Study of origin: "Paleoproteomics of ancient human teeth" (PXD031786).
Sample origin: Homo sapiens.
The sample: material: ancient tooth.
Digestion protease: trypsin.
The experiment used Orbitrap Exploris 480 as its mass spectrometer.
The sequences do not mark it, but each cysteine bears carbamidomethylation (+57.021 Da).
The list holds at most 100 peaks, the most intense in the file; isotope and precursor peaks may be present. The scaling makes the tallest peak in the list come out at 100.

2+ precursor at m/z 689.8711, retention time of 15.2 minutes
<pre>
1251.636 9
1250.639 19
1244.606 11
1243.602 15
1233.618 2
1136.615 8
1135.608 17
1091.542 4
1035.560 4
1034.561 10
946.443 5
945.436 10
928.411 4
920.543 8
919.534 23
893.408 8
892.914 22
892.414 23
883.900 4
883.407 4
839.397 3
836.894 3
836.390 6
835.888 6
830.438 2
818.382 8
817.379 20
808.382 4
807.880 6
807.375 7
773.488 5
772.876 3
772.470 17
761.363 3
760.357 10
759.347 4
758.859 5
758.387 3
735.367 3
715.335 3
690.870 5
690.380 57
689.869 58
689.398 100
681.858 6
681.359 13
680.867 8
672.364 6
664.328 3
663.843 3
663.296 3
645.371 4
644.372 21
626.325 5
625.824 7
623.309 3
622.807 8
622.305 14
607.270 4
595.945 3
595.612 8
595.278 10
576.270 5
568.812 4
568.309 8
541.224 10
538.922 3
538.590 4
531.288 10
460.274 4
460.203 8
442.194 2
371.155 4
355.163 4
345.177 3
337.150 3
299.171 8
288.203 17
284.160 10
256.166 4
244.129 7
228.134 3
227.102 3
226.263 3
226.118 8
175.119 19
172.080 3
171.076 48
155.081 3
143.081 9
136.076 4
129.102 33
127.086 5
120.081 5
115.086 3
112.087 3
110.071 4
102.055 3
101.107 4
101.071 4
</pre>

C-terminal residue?
The residue is arginine (R).

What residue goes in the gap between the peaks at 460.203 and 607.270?
The gap comes to 147.067. The residue that fits is phenylalanine (F), residue mass 147.068.

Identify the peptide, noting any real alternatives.
KDTDFKLNELR (prob. 0.99)

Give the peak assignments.
101.107 a1 | 102.055 imm(E) | 112.087 imm(R-NH3) | 120.081 imm(F) | 175.119 y1 | 226.118 b2-H2O | 227.102 b2-NH3 | 244.129 b2 | 288.203 y2 | 345.177 b3 | 442.194 b4-H2O | 460.203 b4 | 460.274 y7++ | 531.288 y4 | 568.309 y9++ | 568.812 y9++ isotope | 607.270 b5 | 625.824 y10++ | 626.325 y10++ isotope | 644.372 y5 | 645.371 y5 isotope | 680.867 p-H2O++ | 681.359 p-NH3++ | 681.858 p-NH3++ isotope | 689.869 p++ | 735.367 b6 | 772.470 y6 | 830.438 b7-H2O | 919.534 y7 | 920.543 y7 isotope | 1034.561 y8 | 1035.560 y8 isotope | 1091.542 b9 | 1135.608 y9 | 1136.615 y9 isotope | 1233.618 y10-NH3 | 1250.639 y10 | 1251.636 y10 isotope

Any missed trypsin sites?
Yes, 2: after K1 and K6.

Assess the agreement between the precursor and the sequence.
Expected m/z 689.8699; deviation +1.8 ppm.

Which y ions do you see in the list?
y1, y2, y4, y5, y6, y7, y8, y9 and y10.